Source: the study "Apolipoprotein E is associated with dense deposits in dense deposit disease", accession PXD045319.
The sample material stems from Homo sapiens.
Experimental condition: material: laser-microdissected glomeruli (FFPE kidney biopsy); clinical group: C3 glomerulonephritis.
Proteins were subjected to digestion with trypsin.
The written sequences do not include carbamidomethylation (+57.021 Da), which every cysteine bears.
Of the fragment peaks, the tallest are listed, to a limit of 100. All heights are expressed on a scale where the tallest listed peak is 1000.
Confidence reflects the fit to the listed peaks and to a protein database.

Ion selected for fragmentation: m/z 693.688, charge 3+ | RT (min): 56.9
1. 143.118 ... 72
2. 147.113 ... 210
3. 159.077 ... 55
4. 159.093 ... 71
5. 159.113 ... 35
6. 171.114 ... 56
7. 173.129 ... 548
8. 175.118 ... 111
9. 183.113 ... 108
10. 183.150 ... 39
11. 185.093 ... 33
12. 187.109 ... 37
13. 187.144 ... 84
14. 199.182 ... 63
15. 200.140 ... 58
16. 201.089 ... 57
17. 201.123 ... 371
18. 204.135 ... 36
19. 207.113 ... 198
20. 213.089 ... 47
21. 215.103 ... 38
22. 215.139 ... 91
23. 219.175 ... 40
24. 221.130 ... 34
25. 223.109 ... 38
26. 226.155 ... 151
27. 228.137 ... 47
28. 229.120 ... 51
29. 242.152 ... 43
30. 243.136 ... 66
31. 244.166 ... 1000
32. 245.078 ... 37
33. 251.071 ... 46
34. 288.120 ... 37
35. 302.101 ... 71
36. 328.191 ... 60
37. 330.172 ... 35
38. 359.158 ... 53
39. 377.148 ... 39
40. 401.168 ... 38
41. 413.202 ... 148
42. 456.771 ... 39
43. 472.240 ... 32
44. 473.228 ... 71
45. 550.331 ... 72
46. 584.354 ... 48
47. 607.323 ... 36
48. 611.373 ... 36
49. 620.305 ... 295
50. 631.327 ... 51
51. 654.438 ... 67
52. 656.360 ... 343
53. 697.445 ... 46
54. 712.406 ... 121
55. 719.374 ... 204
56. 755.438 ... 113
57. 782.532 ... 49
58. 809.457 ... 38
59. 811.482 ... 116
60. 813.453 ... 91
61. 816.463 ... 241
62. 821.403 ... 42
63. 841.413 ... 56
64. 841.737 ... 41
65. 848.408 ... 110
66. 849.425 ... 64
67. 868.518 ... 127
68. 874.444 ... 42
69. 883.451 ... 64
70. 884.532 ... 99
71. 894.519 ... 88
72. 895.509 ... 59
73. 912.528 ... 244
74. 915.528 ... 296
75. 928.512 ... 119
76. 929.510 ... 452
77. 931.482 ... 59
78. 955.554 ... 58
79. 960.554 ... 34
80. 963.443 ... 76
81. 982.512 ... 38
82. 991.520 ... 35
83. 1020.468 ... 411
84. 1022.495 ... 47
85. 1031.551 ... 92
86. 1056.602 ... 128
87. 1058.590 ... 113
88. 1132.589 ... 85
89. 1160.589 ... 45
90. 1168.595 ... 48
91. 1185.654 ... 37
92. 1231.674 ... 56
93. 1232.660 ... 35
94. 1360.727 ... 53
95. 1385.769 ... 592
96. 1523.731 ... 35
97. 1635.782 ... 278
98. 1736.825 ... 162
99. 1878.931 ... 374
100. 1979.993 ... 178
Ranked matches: {"VTLNRLNTFGDEVFNDPK": "high, 99%"}
Modified residues: none; Matched intensity: 47%; Backbone bonds with an ion: 13 of 17; Protein match: Laminin subunit gamma-1 (LAMC1, P11047); Position in protein: 251-268; Residues the ladder does not order: L3-R5, F14-D16
Fragment matches: y1+ (147.113), a2+ (173.129), b2-H2O+ (183.113), internal-DP-CO (185.093), internal-TL-CO (187.144), internal-LN-CO (200.140), b2+ (201.123), internal-DP (213.089), internal-TL (215.139), y2-H2O+ (226.155), internal-LN (228.137), internal-EV (229.120), y2+ (244.166), internal-DE (245.078), internal-GDE (302.101), internal-FND (377.148), internal-GDEV (401.168), b8++ (456.771), b5+ (584.354), b11-H2O++ (607.323), y5+ (620.305), b6+ (697.445), y6+ (719.374), b7+ (811.482), y7+ (848.408), a8+ (884.532), b8-H2O+ (894.519), b8-NH3+ (895.509), b8+ (912.528), y8+ (963.443), y9+ (1020.468), y16+ (1878.931), y17+ (1979.993)
Another precursor seems to contribute: SLETSLVPLSDPK/2 at m/z 693.38, with b6+ (631.327), y6+ (656.360), y8+ (868.518), y9+ (955.554), y10+ (1056.602)